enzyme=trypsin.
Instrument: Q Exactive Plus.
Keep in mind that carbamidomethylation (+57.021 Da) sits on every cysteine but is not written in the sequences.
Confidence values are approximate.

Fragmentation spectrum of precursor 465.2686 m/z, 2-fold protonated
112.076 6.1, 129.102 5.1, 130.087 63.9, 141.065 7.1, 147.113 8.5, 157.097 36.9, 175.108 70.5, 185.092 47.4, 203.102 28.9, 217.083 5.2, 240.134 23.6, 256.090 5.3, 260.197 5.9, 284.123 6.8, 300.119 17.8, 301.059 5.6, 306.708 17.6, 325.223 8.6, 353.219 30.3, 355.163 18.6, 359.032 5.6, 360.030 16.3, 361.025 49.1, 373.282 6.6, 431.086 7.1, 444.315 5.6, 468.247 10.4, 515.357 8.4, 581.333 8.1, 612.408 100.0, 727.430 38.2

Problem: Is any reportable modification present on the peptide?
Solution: No modifications to list.

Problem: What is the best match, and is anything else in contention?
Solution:
1. TTDPAALLK (prob. 0.99)

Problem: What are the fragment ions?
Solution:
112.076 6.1 ?, 129.102 5.1 y1-H2O, 130.087 63.9 y1-NH3, 141.065 7.1 ?, 147.113 8.5 y1, 157.097 36.9 ?, 175.108 70.5 a2, 185.092 47.4 b2-H2O, 203.102 28.9 b2, 217.083 5.2 internal TD, 240.134 23.6 internal PAA, 256.090 5.3 ?, 260.197 5.9 y2, 284.123 6.8 internal DPA, 300.119 17.8 b3-H2O, 301.059 5.6 ?, 306.708 17.6 y6++, 325.223 8.6 ?, 353.219 30.3 internal PAAL, 355.163 18.6 internal DPAA, 359.032 5.6 ?, 360.030 16.3 ?, 361.025 49.1 ?, 373.282 6.6 y3, 431.086 7.1 ?, 444.315 5.6 y4, 468.247 10.4 ?, 515.357 8.4 y5, 581.333 8.1 ?, 612.408 100.0 y6, 727.430 38.2 y7